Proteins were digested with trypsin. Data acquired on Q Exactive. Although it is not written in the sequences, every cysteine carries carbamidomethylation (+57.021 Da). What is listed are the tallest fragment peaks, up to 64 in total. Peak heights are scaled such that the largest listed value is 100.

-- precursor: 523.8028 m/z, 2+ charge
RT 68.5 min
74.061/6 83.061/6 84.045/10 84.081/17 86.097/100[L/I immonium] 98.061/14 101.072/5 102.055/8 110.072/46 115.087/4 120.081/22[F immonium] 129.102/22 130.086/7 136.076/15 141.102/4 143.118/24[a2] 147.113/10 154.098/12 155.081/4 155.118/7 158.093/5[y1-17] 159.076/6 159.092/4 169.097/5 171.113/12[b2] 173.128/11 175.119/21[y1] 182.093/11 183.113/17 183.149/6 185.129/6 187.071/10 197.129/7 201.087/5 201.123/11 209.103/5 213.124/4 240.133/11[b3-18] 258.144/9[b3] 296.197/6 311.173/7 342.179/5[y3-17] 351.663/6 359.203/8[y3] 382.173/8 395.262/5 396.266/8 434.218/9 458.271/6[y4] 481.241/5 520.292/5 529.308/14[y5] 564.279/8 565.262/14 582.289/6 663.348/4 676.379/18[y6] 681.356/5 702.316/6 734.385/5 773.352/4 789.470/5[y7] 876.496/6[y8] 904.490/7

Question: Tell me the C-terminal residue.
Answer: Arginine [R].

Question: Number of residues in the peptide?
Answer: 10 amino acid residues.

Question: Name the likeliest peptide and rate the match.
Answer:
#1 GISLFAVPSR [0.99]